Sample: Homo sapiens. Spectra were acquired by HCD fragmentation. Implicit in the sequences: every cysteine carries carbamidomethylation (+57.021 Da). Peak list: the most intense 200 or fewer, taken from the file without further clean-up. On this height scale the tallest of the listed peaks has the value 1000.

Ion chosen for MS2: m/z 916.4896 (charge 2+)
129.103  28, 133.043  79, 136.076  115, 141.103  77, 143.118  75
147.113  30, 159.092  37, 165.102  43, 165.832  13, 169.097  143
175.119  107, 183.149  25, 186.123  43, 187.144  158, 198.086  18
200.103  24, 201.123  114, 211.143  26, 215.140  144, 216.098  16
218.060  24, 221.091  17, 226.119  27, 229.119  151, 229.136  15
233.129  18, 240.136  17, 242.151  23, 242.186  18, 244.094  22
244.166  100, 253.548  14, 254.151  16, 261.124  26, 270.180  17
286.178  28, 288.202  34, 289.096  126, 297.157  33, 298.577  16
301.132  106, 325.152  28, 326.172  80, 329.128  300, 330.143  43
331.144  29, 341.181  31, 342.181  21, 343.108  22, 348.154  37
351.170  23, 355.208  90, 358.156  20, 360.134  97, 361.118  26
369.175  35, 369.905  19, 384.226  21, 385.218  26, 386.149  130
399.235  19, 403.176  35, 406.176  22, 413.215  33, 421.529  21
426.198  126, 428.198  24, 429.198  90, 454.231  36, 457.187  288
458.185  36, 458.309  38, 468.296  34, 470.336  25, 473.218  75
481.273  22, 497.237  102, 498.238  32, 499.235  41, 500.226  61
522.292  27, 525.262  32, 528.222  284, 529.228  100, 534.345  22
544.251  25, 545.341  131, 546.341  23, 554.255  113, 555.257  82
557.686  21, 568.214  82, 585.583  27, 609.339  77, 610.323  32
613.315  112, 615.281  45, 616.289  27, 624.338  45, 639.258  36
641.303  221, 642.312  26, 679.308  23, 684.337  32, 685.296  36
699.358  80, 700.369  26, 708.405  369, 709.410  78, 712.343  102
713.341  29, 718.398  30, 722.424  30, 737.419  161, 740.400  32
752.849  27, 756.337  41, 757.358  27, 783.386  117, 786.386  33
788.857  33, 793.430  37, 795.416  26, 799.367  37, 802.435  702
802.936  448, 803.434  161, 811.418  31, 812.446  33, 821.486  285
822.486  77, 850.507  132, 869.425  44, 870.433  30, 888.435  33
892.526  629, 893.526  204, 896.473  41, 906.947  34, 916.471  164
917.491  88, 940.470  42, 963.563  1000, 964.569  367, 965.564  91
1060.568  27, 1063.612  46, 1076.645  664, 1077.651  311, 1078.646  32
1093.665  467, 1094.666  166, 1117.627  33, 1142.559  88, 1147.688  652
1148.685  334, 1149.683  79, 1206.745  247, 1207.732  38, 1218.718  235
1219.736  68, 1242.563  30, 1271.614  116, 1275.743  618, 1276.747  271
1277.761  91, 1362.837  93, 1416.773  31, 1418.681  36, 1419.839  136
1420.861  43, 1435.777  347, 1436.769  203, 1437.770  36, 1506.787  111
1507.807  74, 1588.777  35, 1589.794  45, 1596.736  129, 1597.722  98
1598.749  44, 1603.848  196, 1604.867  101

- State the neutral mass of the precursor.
  Taking the proton mass 1.00728 off the m/z and then multiplying by 2 gives 1830.965 Da.

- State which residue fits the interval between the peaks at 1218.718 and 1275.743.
  The gap is 57.025, which matches glycine (G), residue mass 57.021.

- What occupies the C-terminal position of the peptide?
  It is arginine (R).

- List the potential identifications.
  VEPACGAALAAIYSGLLR - 0.99

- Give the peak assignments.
  175.12: y1
288.20: y2
458.31: y4
545.34: y5
708.41: y6
821.49: y7
892.53: y8
963.56: y9
1076.65: y10
1147.69: y11
1218.72: y12
1275.74: y13
1435.78: y14
718.40: y14²⁺
1603.85: y16
802.44: y16²⁺
229.12: b2
326.17: b3
685.30: b7
756.34: b8
869.43: b9
940.47: b10
793.43: y16-H2O²⁺
201.12: a2
141.10: internal-PA-CO
169.10: internal-PA
200.10: internal-GAA
218.06: internal-CG
289.10: internal-ACG
329.13: internal-PAC
360.13: internal-ACGA
386.15: internal-PACG
457.19: internal-PACGA
528.22: internal-PACGAA
133.04: immonium C(cam)
136.08: immonium Y
458.19: internal-PACGA 13C
529.23: internal-PACGAA 13C
546.34: y5 13C
709.41: y6 13C
802.94: y16²⁺ 13C
803.43: y16²⁺ 13C2
822.49: y7 13C
870.43: b9 13C
893.53: y8 13C
964.57: y9 13C
965.56: y9 13C2
1077.65: y10 13C
1078.65: y10 13C2
1148.69: y11 13C
1149.68: y11 13C2
1276.75: y13 13C
1277.76: y13 13C2
1436.77: y14 13C
1437.77: y14 13C2

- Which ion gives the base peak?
  The ion observed at m/z 963.563 is y9. It represents the last 9 residues (AAIYSGLLR), charge 1+.